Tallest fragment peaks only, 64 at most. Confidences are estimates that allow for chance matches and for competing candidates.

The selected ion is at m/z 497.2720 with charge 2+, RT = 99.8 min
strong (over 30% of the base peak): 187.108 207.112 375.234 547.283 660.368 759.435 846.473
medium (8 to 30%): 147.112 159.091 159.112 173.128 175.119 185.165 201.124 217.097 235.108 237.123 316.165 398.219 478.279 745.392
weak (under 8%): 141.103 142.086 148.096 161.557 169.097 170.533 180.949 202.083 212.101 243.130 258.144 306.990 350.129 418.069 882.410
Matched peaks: y1 175.119; y3 375.234; y5 547.283; y6 660.368; y7 759.435; y8 846.473; b2 235.108; y4-17^2+ 237.123; b2-18 217.097; b3-18 316.165; a2 207.112; internal SV-28 159.112; internal SV-18 169.097; internal LS-28 173.128; internal SV 187.108; internal LS 201.124
Top hit: FSVIGDLSR
Reliability: 99%
Intensity explained: 75%
Bond coverage: 6 of 8
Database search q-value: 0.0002
Protein: Isoprenyl transferase (B9G79_00745, A0A1Z3N3Y6)
Location: 93-101
Observed mass: 992.529 Da

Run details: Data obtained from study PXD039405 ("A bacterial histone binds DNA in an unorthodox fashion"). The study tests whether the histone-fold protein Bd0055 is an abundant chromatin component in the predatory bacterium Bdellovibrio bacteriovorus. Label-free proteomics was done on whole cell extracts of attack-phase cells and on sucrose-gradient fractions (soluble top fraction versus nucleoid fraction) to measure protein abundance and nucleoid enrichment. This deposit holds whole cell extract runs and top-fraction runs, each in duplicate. Sample conditions: organism: Bdellovibrio bacteriovorus; material: cells; extract: whole cell extract; method: Q Exactive, HCD, 120 min gradient. The enzyme used for digestion was trypsin. The fragments were produced by HCD.